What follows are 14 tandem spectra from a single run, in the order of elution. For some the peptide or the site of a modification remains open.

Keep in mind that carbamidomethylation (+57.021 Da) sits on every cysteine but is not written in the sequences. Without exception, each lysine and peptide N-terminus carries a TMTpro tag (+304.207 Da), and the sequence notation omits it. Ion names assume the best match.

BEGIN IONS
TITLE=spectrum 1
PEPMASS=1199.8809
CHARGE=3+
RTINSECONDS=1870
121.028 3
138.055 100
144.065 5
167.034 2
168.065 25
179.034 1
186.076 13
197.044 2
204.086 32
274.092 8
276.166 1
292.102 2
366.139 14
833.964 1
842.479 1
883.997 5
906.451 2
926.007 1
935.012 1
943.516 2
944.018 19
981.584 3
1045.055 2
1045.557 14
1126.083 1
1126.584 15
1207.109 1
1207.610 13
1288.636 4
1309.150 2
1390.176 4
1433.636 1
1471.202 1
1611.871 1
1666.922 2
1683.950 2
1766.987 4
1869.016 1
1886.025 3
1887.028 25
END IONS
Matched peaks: 276.166 (y2+) | 981.584 (b3+) | 138.055 (ox HexNAc fragment) | 144.065 (ox HexNAc fragment) | 168.065 (ox HexNAc-2H2O) | 186.076 (ox HexNAc-H2O) | 204.086 (ox HexNAc) | 274.092 (ox NeuAc-H2O) | 292.102 (ox NeuAc) | 366.139 (ox HexHexNAc) | 842.479 (Y0++) | 944.018 (Y1++) | 1045.557 (Y2++) | 1126.584 (Y3++) | 1207.610 (Y4++) | 1288.636 (Y5++) | 1683.950 (Y0+) | 1887.028 (Y1+)
Rank 1: KEDALN[Glycan:HexNAc4Hex5NeuAc1]ETR
Chance of being right: 90%
Close rivals: none
Mods: an N-glycan of composition HexNAc4Hex5NeuAc1 on N6; Calculated monoisotopic mass: 3596.6219 Da; Share of listed intensity explained: 87%; Cleavages seen: 2 of 8

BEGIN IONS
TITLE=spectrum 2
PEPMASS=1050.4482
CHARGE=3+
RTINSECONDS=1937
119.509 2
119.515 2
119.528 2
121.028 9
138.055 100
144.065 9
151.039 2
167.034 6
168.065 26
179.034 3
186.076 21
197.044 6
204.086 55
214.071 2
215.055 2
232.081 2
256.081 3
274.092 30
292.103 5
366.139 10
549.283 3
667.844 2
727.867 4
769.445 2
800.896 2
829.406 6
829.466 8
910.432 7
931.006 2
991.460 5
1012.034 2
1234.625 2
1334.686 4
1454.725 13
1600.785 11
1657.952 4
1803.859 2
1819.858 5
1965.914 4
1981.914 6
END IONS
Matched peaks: no assignments
Rank 1: unidentified

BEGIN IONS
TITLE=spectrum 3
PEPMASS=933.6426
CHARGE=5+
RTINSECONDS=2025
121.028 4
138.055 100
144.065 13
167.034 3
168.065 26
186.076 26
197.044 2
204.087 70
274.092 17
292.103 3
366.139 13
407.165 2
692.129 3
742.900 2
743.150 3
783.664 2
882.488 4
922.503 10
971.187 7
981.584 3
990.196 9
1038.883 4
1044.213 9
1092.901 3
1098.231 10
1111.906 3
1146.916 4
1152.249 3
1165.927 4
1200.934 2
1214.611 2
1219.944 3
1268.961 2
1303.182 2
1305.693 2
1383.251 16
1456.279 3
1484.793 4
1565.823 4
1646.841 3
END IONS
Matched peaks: no assignments
Rank 1: no confident match

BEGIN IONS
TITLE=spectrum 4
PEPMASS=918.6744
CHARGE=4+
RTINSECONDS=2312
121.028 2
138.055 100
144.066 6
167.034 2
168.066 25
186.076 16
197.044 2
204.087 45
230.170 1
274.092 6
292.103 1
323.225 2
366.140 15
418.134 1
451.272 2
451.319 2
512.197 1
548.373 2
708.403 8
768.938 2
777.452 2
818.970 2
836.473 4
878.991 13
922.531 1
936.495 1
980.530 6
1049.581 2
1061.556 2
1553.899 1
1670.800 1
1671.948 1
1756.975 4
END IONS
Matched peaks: 451.319 (y1+) | 708.403 (y3+) | 922.531 (y5+) | 138.055 (ox HexNAc fragment) | 144.066 (ox HexNAc fragment) | 168.066 (ox HexNAc-2H2O) | 186.076 (ox HexNAc-H2O) | 204.087 (ox HexNAc) | 366.140 (ox HexHexNAc) | 512.197 (ox HexHexNAcFuc) | 777.452 (Y0++) | 878.991 (Y1++) | 980.530 (Y2++) | 1061.556 (Y3++) | 1553.899 (Y0+) | 1756.975 (Y1+)
Rank 1: GGNVTLPCK with an N-glycan of about 2118 Da, composition not settled
Chance of being right: 90%
Close rivals: none

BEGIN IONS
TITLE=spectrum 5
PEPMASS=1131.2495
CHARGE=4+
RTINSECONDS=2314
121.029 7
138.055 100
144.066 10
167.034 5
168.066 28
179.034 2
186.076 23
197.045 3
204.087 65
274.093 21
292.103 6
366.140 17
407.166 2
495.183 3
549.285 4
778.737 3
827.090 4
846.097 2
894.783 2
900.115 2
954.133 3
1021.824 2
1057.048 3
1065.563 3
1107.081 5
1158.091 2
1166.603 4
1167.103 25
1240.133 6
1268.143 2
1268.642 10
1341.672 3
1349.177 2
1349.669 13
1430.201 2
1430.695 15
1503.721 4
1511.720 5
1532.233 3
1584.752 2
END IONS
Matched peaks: no assignments
Rank 1: not identified

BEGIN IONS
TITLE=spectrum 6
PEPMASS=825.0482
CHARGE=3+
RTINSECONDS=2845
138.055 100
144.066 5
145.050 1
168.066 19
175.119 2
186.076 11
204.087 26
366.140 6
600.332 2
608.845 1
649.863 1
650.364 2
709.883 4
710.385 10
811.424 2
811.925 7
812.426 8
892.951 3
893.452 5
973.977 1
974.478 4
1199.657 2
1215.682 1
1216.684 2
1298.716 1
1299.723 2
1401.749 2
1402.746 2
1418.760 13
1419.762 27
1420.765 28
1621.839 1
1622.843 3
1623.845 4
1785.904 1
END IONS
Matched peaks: no assignments
Rank 1: unknown

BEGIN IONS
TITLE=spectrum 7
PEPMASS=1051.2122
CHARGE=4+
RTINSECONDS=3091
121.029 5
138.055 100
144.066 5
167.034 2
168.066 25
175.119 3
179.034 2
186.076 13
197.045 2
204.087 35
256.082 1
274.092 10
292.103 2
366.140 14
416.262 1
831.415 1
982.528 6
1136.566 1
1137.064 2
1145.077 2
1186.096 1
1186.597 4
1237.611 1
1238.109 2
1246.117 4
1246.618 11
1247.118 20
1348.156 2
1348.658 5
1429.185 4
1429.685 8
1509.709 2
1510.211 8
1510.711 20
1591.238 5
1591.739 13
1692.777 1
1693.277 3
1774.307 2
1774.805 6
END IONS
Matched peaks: no assignments
Rank 1: no confident match

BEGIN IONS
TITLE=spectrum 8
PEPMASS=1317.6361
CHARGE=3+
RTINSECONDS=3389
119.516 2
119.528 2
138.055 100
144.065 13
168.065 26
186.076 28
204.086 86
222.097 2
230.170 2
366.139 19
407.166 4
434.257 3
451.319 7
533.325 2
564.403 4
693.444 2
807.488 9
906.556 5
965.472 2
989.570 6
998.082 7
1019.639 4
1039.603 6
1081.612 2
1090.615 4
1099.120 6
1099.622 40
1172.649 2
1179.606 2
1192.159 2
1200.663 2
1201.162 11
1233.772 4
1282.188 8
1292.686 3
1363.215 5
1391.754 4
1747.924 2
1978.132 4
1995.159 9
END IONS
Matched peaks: 451.319 (y1+) | 564.403 (y2+) | 693.444 (y3+) | 807.488 (y4+) | 906.556 (y5+) | 1019.639 (y6+) | 1233.772 (y8+) | 434.257 (b1+) | 533.325 (b2+) | 138.055 (ox HexNAc fragment) | 144.065 (ox HexNAc fragment) | 168.065 (ox HexNAc-2H2O) | 186.076 (ox HexNAc-H2O) | 204.086 (ox HexNAc) | 366.139 (ox HexHexNAc) | 998.082 (Y0++) | 1099.622 (Y1++) | 1172.649 (Y1+Fuc++) | 1201.162 (Y2++) | 1282.188 (Y3++) | 1363.215 (Y4++) | 1995.159 (Y0+)
Rank 1: EVNDTLLVNELK, glycosylated (about 1956 Da of glycan, composition uncertain)
Chance of being right: 90%
Close rivals: none

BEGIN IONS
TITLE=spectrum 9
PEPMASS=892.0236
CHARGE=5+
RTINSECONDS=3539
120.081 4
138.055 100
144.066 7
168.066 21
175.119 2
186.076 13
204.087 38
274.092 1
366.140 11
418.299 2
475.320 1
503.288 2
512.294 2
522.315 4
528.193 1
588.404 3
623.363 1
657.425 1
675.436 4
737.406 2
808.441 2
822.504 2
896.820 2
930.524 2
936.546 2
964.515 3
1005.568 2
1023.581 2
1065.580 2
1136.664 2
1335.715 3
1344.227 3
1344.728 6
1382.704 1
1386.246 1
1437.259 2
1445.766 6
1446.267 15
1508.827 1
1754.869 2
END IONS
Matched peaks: 175.119 (y1+) | 522.315 (y4+) | 623.363 (y5+) | 737.406 (y6+) | 808.441 (y7+) | 1065.580 (y10+) | 418.299 (b1+) | 475.320 (b2+) | 588.404 (b3+) | 675.436 (b4+) | 822.504 (b5+) | 936.546 (b6+) | 1023.581 (b7+) | 1136.664 (b8+) | 1508.827 (b12+) | 657.425 (b4-H2O+) | 1005.568 (b7-H2O+) | 138.055 (ox HexNAc fragment) | 144.066 (ox HexNAc fragment) | 168.066 (ox HexNAc-2H2O) | 186.076 (ox HexNAc-H2O) | 204.087 (ox HexNAc) | 366.140 (ox HexHexNAc) | 528.193 (ox Hex2HexNAc) | 1344.227 (Y0++) | 1445.766 (Y1++) | 120.081 (immonium F) | 1344.728 (Y0++ M+1) | 1446.267 (Y1++ M+1)
Rank 1: LGLSFNSISAVDNGSLANTPHLR with an N-glycan of about 1769 Da, composition not settled
Chance of being right: 90%
Close rivals: none

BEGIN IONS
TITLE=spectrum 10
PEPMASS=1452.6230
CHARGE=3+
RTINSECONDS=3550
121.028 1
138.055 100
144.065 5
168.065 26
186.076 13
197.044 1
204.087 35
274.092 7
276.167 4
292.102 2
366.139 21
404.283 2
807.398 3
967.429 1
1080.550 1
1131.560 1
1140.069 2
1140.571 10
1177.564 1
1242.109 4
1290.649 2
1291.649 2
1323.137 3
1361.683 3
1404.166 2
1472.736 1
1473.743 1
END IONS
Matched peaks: no assignments
Rank 1: unidentified

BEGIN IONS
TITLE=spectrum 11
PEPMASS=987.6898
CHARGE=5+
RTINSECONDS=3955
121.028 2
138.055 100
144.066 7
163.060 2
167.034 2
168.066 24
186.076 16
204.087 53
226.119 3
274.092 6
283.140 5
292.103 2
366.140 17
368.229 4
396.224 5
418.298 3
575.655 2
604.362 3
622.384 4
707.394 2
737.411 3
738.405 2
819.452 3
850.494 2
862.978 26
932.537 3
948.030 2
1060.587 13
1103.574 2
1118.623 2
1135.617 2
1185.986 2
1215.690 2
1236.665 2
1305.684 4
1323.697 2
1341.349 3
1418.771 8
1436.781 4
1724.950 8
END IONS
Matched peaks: no assignments
Rank 1: none found

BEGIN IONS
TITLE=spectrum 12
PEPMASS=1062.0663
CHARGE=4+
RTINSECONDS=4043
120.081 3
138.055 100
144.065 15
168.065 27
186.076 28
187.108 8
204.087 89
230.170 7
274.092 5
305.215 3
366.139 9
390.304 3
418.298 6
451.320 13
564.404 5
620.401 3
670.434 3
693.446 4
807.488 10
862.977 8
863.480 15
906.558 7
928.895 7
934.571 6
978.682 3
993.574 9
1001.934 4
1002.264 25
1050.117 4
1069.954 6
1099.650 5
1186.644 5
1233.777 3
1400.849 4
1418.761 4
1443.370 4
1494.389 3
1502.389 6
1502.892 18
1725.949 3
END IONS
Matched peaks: 451.320 (y1+) | 564.404 (y2+) | 693.446 (y3+) | 807.488 (y4+) | 906.558 (y5+) | 1233.777 (y8+) | 418.298 (b1+) | 620.401 (b5++) | 390.304 (a1+) | 138.055 (ox HexNAc fragment) | 144.065 (ox HexNAc fragment) | 168.065 (ox HexNAc-2H2O) | 186.076 (ox HexNAc-H2O) | 204.087 (ox HexNAc) | 366.139 (ox HexHexNAc) | 1001.934 (Y1+++) | 1400.849 (Y0++) | 1502.389 (Y1++) | 120.081 (immonium F) | 305.215 (whole tag) | 1502.892 (Y1++ M+1)
Rank 1: IFLKEVNDTLLVNELK, glycosylated (about 1445 Da of glycan, composition uncertain)
Chance of being right: 90%
Close rivals: none

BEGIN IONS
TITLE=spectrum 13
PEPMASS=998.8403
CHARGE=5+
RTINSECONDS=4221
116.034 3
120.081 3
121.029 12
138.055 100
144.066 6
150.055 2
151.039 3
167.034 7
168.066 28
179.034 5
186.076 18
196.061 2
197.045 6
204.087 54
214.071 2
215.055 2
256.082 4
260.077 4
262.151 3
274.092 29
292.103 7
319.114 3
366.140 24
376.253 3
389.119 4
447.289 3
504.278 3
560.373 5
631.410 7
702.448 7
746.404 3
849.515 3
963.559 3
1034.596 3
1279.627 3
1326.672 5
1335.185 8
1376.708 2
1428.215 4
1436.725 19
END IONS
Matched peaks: 262.151 (y2+) | 504.278 (y4+) | 746.404 (y6+) | 1279.627 (y11+) | 376.253 (b1+) | 447.289 (b2+) | 560.373 (b3+) | 631.410 (b4+) | 702.448 (b5+) | 849.515 (b6+) | 963.559 (b7+) | 1034.596 (b8+) | 138.055 (ox HexNAc fragment) | 144.066 (ox HexNAc fragment) | 168.066 (ox HexNAc-2H2O) | 186.076 (ox HexNAc-H2O) | 204.087 (ox HexNAc) | 274.092 (ox NeuAc-H2O) | 292.103 (ox NeuAc) | 366.140 (ox HexHexNAc) | 1335.185 (Y0++) | 1436.725 (Y1++) | 120.081 (immonium F)
Rank 1: AALAAFNAQNN[Glycan:HexNAc6Hex5NeuAc1]GSNFQLEEISR as its M+1 isotope
Chance of being right: 90%
Close rivals: none
Mods: an N-glycan of composition HexNAc6Hex5NeuAc1 on N11; Calculated monoisotopic mass: 4988.1888 Da; Share of listed intensity explained: 82%; Cleavages seen: 12 of 21

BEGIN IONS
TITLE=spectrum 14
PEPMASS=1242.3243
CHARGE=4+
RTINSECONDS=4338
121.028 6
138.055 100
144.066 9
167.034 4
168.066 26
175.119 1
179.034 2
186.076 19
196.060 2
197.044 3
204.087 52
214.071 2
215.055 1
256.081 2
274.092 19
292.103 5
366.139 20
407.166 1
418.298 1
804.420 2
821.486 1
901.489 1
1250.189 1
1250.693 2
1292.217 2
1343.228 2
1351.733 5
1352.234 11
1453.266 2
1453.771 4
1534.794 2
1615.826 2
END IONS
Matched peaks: no assignments
Rank 1: not identified

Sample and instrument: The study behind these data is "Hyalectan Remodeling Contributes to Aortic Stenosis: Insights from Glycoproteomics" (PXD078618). Sample origin: Homo sapiens. Recorded for this sample: material: aortic valve leaflet; extract: guanidine HCl extract, glycopeptide enriched (HILIC-Z); multiplexed groups: control valve, noncalcified and calcified regions of diseased valve, pooled reference. Digested with trypsin. Instrument: Orbitrap Ascend, HCD.